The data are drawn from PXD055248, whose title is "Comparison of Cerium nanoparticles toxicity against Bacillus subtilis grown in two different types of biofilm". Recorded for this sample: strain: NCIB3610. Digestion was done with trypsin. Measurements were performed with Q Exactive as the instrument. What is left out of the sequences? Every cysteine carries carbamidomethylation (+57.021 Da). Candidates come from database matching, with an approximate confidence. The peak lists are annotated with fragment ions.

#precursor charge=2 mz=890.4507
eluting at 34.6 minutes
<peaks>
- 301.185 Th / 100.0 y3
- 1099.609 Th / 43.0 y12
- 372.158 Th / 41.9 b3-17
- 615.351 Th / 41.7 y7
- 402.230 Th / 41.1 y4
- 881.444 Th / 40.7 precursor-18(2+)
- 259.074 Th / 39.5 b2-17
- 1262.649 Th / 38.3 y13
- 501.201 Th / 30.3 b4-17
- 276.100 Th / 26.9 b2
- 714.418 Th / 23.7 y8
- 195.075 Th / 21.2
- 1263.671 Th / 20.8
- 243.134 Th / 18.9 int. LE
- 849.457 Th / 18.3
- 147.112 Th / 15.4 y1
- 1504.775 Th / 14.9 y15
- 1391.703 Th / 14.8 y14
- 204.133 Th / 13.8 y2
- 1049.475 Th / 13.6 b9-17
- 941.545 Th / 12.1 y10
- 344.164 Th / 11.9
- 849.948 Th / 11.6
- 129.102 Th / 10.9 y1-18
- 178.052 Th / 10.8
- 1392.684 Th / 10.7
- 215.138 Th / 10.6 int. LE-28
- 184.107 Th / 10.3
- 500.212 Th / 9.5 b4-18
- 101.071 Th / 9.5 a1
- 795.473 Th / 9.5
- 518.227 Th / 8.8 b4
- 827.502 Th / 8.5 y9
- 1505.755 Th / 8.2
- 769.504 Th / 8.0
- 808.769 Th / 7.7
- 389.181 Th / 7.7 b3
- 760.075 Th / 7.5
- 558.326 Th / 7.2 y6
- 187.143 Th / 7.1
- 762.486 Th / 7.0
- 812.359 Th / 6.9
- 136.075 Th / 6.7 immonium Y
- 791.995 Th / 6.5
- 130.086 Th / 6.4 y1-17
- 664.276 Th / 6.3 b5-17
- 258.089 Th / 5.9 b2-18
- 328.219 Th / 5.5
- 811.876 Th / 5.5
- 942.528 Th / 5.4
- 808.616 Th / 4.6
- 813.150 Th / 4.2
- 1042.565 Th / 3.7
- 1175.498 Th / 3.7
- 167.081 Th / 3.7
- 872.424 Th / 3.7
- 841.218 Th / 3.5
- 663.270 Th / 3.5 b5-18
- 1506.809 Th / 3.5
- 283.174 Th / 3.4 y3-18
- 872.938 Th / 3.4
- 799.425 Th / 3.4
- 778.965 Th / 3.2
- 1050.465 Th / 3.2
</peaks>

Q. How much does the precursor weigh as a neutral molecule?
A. The expression (m/z − 1.00728) × 2 evaluates to 1778.887 Da.

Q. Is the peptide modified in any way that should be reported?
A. Yes, list oxidation on M2.

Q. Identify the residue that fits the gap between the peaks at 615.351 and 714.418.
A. Observed 99.067, residue mass 99.068, matched to valine (V).

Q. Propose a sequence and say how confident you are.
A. QM(ox)LEYGTNIVGGVTPGK
Assignment confidence: near certain, 99%

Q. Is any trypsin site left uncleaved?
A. Missed cleavages: none.

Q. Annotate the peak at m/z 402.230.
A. The annotation at m/z 402.230 is y4, which stands for the last 4 residues (TPGK), charge 1+.

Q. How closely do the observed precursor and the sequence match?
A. The computed m/z is 890.4509; the error is therefore -0.2 ppm.

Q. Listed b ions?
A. b2, b3 and b4.